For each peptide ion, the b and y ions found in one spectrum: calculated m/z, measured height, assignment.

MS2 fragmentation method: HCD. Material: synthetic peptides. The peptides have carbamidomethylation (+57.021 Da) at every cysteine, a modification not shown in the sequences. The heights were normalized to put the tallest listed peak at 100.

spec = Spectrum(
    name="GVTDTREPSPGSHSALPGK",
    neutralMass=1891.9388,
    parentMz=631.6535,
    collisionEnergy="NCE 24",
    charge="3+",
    peaks=[(147.11, 1, "y1"), (157.10, 3, "b2"), (301.19, 6, "y3"), (355.20, 1, "y7++"), (475.76, 9, "y10++"), (567.80, 4, "y12++"), (572.34, 2, "y6"), (632.32, 100, "y13++"), (661.31, 2, "b13++"), (704.83, 1, "b14++"), (740.34, 2, "b15++"), (759.36, 2, "b7"), (760.89, 3, "y15++"), (796.89, 9, "b16++"), (818.41, 3, "y16++"), (868.93, 13, "y17++"), (873.92, 3, "b18++"), (943.45, 4, "b9"), (950.51, 2, "y10")]
)

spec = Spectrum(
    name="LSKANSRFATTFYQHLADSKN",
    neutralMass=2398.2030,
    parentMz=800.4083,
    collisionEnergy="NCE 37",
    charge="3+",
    peaks=[(133.06, 100, "y1"), (201.12, 36, "b2"), (261.16, 48, "y2"), (348.19, 79, "y3"), (379.22, 26, "b7++"), (392.70, 10, "y7++"), (400.26, 24, "b4"), (463.21, 33, "y4"), (488.27, 14, "b9++"), (534.25, 52, "y5"), (589.32, 24, "b11++"), (647.34, 55, "y6"), (662.85, 14, "b12++"), (712.84, 26, "y12++"), (744.39, 21, "b13++"), (784.39, 57, "y7"), (808.41, 36, "b14++"), (876.94, 50, "b15++"), (904.50, 14, "b8"), (912.45, 21, "y8"), (933.49, 19, "b16++"), (943.46, 17, "y16++"), (975.54, 19, "b9"), (1026.52, 21, "b18++"), (1036.00, 14, "y18++"), (1075.52, 19, "y9"), (1177.63, 17, "b11"), (1324.70, 21, "b12"), (1487.76, 26, "b13"), (1615.82, 43, "b14")]
)

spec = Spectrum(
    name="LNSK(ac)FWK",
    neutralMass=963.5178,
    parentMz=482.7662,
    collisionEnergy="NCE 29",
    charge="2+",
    peaks=[(147.11, 33, "y1"), (228.13, 31, "b2"), (315.17, 3, "b3"), (333.19, 23, "y2"), (369.20, 3, "y5++"), (480.26, 30, "y3"), (650.37, 16, "y4"), (737.40, 100, "y5"), (851.44, 92, "y6")]
)

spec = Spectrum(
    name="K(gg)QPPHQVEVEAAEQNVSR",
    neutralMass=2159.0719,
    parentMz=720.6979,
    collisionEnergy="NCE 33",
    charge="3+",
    peaks=[(175.12, 5, "y1"), (262.15, 6, "y2"), (351.69, 3, "b5++"), (361.22, 3, "y3"), (371.20, 29, "b2"), (415.72, 16, "b6++"), (465.25, 5, "b7++"), (468.26, 1, "b3"), (475.26, 9, "y4"), (529.77, 13, "b8++"), (565.31, 3, "b4"), (579.31, 4, "b9++"), (603.32, 19, "y5"), (643.83, 4, "b10++"), (679.35, 2, "b11++"), (702.37, 10, "b5"), (732.36, 23, "y6"), (798.39, 20, "y14++"), (803.40, 35, "y7"), (830.43, 3, "b6"), (846.92, 10, "y15++"), (874.44, 40, "y8"), (895.45, 100, "y16++"), (929.50, 3, "b7"), (1003.48, 37, "y9"), (1058.54, 6, "b8"), (1102.55, 25, "y10"), (1157.61, 2, "b9"), (1231.59, 24, "y11"), (1330.66, 17, "y12"), (1458.72, 6, "y13"), (1595.78, 2, "y14")]
)

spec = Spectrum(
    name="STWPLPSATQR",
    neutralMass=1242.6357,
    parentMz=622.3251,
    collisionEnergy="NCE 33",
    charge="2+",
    peaks=[(175.12, 6, "y1"), (189.09, 3, "b2"), (330.18, 13, "y6++"), (375.17, 1, "b3"), (386.72, 2, "y7++"), (435.25, 3, "y8++"), (472.22, 3, "b4"), (475.26, 3, "y4"), (528.29, 8, "y9++"), (562.29, 4, "y5"), (659.35, 70, "y6"), (772.43, 9, "y7"), (869.48, 100, "y8"), (1055.56, 3, "y9")]
)

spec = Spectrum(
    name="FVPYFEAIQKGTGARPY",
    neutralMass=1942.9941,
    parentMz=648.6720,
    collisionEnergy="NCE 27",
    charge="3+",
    peaks=[(247.14, 15, "b2"), (279.13, 4, "y2"), (425.23, 1, "y8++"), (489.26, 1, "y9++"), (545.80, 1, "y10++"), (563.29, 4, "y5"), (581.32, 5, "y11++"), (645.84, 7, "y12++"), (664.34, 3, "y6"), (719.38, 34, "y13++"), (719.87, 20, "b13++"), (721.36, 14, "y7"), (800.91, 18, "y14++"), (849.44, 100, "y15++"), (977.52, 4, "y9")]
)

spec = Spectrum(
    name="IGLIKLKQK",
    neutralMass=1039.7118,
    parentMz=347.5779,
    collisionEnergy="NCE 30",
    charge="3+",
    peaks=[(147.11, 21, "y1"), (171.11, 25, "b2"), (275.17, 17, "y2"), (284.20, 10, "b3"), (322.73, 12, "y5++"), (379.27, 28, "y6++"), (403.27, 20, "y3"), (464.32, 100, "y8++"), (516.35, 35, "y4"), (525.38, 16, "b5"), (644.45, 58, "y5"), (757.53, 25, "y6")]
)

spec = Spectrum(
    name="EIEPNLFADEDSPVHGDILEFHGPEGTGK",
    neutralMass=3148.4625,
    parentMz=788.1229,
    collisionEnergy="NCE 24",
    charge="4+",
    peaks=[(147.11, 3, "y1"), (204.13, 1, "y2"), (243.13, 27, "b2"), (362.20, 1, "y4"), (372.18, 17, "b3"), (391.69, 3, "y8++"), (465.23, 4, "y9++"), (531.93, 2, "y15+++"), (588.30, 2, "y6"), (597.30, 2, "y17+++"), (626.31, 8, "y18+++"), (642.83, 4, "y12++"), (645.32, 8, "y7"), (664.65, 4, "y19+++"), (707.67, 6, "y20+++"), (728.86, 4, "y14++"), (746.01, 18, "y21+++"), (769.69, 50, "y22+++"), (782.38, 6, "y8"), (797.39, 6, "y15++"), (818.71, 64, "y23+++"), (843.42, 1, "b7"), (846.92, 2, "y16++"), (856.41, 13, "y24+++"), (894.42, 8, "y25+++"), (895.45, 8, "y17++"), (926.77, 100, "y26+++"), (929.45, 3, "y9"), (938.96, 7, "y18++"), (969.79, 13, "y27+++"), (996.48, 4, "y19++"), (1058.49, 2, "y10"), (1061.00, 4, "y20++"), (1118.51, 8, "y21++"), (1154.03, 13, "y22++"), (1171.57, 1, "y11"), (1227.56, 8, "y23++"), (1284.11, 3, "y24++")]
)

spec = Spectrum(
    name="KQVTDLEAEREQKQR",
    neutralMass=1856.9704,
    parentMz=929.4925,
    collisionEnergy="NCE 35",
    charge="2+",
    peaks=[(175.12, 31, "y1"), (257.16, 6, "b2"), (303.18, 6, "y2"), (356.23, 9, "b3"), (431.27, 3, "y3"), (457.28, 2, "b4"), (522.78, 8, "y8++"), (559.33, 18, "y4"), (572.30, 16, "b5"), (587.30, 3, "y9++"), (643.84, 100, "y10++"), (685.39, 3, "b6"), (688.37, 10, "y5"), (701.36, 7, "y11++"), (751.88, 5, "y12++"), (778.41, 4, "b13++"), (801.42, 10, "y13++"), (814.43, 7, "b7"), (842.44, 4, "b14++"), (844.47, 8, "y6"), (865.45, 11, "y14++"), (885.47, 4, "b8"), (1014.51, 5, "b9"), (1044.55, 8, "y8"), (1170.61, 2, "b10"), (1286.68, 8, "y10"), (1299.65, 8, "b11"), (1427.71, 4, "b12"), (1555.81, 3, "b13"), (1683.87, 6, "b14")]
)

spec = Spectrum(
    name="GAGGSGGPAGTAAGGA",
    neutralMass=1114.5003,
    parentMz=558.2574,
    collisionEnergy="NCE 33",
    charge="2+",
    peaks=[(129.07, 23, "b2"), (147.08, 100, "y2"), (186.09, 28, "b3"), (204.10, 65, "y3"), (243.11, 8, "b4"), (275.14, 28, "y4"), (330.14, 10, "b5"), (346.17, 11, "y5"), (387.16, 3, "b6"), (444.18, 5, "b7"), (447.22, 4, "y6"), (504.24, 6, "y7"), (541.24, 4, "b8"), (575.28, 2, "y8"), (612.27, 9, "b9"), (669.30, 7, "b10"), (672.33, 8, "y9"), (729.35, 3, "y10"), (770.34, 14, "b11"), (786.37, 3, "y11"), (841.38, 29, "b12"), (912.42, 14, "b13"), (969.44, 8, "b14"), (1026.46, 2, "b15")]
)

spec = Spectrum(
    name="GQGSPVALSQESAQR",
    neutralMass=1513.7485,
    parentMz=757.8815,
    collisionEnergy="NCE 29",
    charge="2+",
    peaks=[(175.12, 7, "y1"), (186.09, 21, "b2"), (243.11, 10, "b3"), (303.18, 3, "y2"), (330.14, 19, "b4"), (374.21, 4, "y3"), (461.25, 14, "y4"), (526.26, 6, "b6"), (590.29, 11, "y5"), (593.31, 66, "y11++"), (597.30, 6, "b7"), (636.83, 3, "y12++"), (665.34, 3, "y13++"), (710.38, 5, "b8"), (718.35, 16, "y6"), (805.38, 72, "y7"), (918.46, 47, "y8"), (989.50, 75, "y9"), (1088.57, 12, "y10"), (1185.62, 100, "y11"), (1272.65, 5, "y12"), (1329.68, 18, "y13")]
)

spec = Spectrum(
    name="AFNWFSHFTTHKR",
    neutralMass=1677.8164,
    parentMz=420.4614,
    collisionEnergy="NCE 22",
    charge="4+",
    peaks=[(175.12, 6, "y1"), (219.11, 22, "b2"), (321.69, 1, "y5++"), (333.16, 2, "b3"), (338.51, 3, "y8+++"), (387.54, 10, "y9+++"), (395.22, 4, "y6++"), (440.27, 1, "y3"), (449.56, 29, "y10+++"), (463.75, 11, "y7++"), (487.58, 84, "y11+++"), (507.27, 30, "y8++"), (536.60, 33, "y12+++"), (541.32, 2, "y4"), (580.80, 100, "y9++"), (642.37, 5, "y5"), (673.84, 29, "y10++"), (730.86, 6, "y11++"), (789.44, 3, "y6")]
)

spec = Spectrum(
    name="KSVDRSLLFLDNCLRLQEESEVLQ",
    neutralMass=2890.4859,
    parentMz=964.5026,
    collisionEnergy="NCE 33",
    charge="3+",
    peaks=[(147.08, 100, "y1"), (260.16, 68, "y2"), (359.23, 3, "y3"), (393.73, 1, "b7++"), (430.23, 2, "b4"), (450.27, 4, "b8++"), (523.80, 7, "b9++"), (580.35, 7, "b10++"), (586.33, 3, "b5"), (637.86, 9, "b11++"), (673.36, 1, "b6"), (694.88, 3, "b12++"), (774.90, 2, "b13++"), (786.45, 3, "b7"), (831.44, 2, "b14++"), (899.53, 4, "b8"), (909.49, 8, "b15++"), (966.03, 4, "b16++"), (1030.06, 10, "b17++"), (1046.60, 3, "b9"), (1094.58, 10, "b18++"), (1159.10, 15, "b19++"), (1202.62, 8, "b20++"), (1230.63, 2, "y10"), (1267.14, 66, "b21++"), (1274.71, 11, "b11"), (1316.67, 21, "b22++"), (1373.22, 11, "b23++")]
)

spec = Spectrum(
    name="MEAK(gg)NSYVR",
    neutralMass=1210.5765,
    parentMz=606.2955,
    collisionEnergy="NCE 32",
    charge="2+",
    peaks=[(175.12, 41, "y1"), (261.09, 47, "b2"), (274.19, 100, "y2"), (332.13, 12, "b3"), (437.25, 13, "y3"), (476.25, 24, "y7++"), (524.28, 24, "y4"), (638.33, 91, "y5"), (880.46, 39, "y6"), (951.50, 97, "y7"), (1080.54, 26, "y8")]
)